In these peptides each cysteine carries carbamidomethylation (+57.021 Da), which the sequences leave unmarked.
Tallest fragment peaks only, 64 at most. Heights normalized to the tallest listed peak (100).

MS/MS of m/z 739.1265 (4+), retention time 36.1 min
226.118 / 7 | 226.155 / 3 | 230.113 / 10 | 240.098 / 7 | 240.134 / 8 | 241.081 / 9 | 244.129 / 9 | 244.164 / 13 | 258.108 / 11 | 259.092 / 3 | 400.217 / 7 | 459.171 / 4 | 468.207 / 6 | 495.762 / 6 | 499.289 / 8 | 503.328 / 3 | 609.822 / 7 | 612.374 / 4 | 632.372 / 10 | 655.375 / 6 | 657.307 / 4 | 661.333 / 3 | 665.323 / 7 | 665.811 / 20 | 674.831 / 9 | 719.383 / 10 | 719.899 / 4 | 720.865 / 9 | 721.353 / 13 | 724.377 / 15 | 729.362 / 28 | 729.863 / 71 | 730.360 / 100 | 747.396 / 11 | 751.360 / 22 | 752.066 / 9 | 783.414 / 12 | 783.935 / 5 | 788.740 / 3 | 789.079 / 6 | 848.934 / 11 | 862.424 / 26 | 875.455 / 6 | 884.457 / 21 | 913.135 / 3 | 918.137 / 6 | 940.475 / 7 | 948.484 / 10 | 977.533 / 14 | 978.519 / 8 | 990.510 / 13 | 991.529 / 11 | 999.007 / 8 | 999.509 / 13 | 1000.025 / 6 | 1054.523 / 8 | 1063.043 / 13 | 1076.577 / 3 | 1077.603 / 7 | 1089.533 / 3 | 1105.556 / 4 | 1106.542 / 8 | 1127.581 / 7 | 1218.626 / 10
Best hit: AEEEIQKQTQAMQELHRVELEREK picked at isotope +1 (prob. 0.90)
Mods: none
Chemical formula: C123H206N38O44S
Cleavages seen: 9 of 23
Source protein: GTPase IMAP family member 4 (GIMAP4, Q9NUV9)
Residues the ladder does not order: A1-E2, I5-K7, E14-K24
Peak identities: y11++ 719.383, y12++ 783.414, y13++ 848.934, y14++ 884.457, y15++ 948.484, y16++ 999.007, y17++ 1063.043, y22+++ 918.137, b4 459.171, y14-H2O++ 875.455, y16-NH3++ 990.510, y17-NH3++ 1054.523, y16++ isotope 999.509

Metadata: Source organism: Homo sapiens. Sample conditions: clinical group: rheumatoid arthritis; material: CD4+ T cells; method: LC-MS/MS Q Exactive. enzyme=trypsin. MS/MS fragmentation: HCD.